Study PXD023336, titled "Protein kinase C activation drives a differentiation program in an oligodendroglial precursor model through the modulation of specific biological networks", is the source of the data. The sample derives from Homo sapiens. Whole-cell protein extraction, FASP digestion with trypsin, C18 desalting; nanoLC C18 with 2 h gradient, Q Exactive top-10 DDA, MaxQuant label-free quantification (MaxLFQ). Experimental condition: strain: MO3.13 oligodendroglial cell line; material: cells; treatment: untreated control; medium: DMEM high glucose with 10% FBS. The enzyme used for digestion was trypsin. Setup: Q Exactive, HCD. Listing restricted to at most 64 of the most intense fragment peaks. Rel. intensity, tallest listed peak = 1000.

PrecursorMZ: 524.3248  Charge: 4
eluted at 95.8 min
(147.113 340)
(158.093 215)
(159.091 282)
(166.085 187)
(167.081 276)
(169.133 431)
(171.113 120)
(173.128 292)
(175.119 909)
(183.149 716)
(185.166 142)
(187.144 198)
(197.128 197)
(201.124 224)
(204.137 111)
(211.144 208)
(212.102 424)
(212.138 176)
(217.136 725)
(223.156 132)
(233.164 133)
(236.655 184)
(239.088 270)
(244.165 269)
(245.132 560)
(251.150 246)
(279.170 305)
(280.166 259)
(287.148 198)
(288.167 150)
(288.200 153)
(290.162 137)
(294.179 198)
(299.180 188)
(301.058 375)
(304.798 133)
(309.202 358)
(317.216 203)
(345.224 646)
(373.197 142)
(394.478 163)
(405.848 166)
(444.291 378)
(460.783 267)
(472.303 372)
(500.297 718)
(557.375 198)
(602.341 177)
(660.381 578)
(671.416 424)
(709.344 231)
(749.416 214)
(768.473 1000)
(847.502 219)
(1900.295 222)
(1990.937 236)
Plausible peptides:
- IKENKPLPPVPIPNLVGIR: 0.90
Mods: none | Formula: C98H168N26O24 | Calculated mass: 2093.2725 Da | Mass error: -1.1 ppm | Intensity explained: 30% | Protein match: Mannosyl-oligosaccharide 1,2-alpha-mannosidase IB (MAN1A2, O60476) | Precursor neutral mass: 2093.270 Da | Stretches of unproven order: I1-P8, P9-I12
Annotated peaks:
158.093  y1-NH3
175.119  y1
288.200  y2
294.179  internal-PPV
345.224  y3
444.291  y4
460.783  b8++
500.297  b9-H2O++
557.375  y5
671.416  y6
768.473  y7